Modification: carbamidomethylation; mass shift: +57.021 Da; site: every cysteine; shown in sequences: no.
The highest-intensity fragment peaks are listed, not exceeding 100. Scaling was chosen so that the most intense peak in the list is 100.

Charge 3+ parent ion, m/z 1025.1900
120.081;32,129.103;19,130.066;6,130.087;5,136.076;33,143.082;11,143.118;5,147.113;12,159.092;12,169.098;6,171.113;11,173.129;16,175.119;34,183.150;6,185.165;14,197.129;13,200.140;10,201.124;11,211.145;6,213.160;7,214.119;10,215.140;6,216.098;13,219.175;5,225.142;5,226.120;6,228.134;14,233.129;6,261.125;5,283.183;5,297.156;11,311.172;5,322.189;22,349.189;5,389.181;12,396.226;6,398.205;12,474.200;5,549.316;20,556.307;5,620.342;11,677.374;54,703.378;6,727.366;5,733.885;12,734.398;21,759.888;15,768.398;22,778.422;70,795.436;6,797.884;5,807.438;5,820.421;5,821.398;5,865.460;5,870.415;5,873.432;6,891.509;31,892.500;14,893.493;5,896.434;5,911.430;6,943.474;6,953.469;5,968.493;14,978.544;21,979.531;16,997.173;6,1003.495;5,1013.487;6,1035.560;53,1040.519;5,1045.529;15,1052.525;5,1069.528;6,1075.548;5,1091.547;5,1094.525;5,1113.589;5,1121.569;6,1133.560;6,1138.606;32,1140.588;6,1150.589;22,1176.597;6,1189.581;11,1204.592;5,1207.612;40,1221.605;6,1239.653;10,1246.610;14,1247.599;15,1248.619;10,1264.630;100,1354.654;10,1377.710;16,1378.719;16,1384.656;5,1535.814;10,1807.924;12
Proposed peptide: (+42.01)-AAYNLVQHGITNLCVIGGDGSLTGANIFR
Probability: 0.90
Modified residues: acetylation on the N-terminus
Theoretical neutral mass: 3072.5451 Da
Precursor error: +1.0 ppm
Explained intensity: 55%
From protein: ATP-dependent 6-phosphofructokinase, liver type (PFKL, P17858)
Species: Homo sapiens
Order not fixed by the main ion series: A1-V15, G24-A25, N26-I27
Assigned peaks: 120.081 (imm(F)); 136.076 (imm(Y)); 143.118 (internal-GI-CO); 171.113 (internal-GI); 173.129 (internal-SL-CO); 175.119 (y1); 185.165 (internal-LV-CO); 197.129 (internal-IT-H2O); 200.140 (internal-NL-CO); 201.124 (internal-SL); 213.160 (internal-LV); 215.140 (internal-IT); 216.098 (internal-TN); 228.134 (internal-NL); 322.189 (y2); 549.316 (y4); 677.374 (y6); 778.422 (y7); 891.509 (y8); 978.544 (y9); 1035.560 (y10); 1133.560 (y11-NH3); 1150.589 (y11); 1207.612 (y12); 1246.610 (y13-H2O); 1247.599 (y13-NH3); 1264.630 (y13); 1377.710 (y14); 1378.719 (y14 M+1)

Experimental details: In terms of species, the sample is from Homo sapiens. Sample details: run type: fraction series; strain: HEK293; material: cells; dose: 250 µg peptide; fraction: 06. Dissociation method: HCD.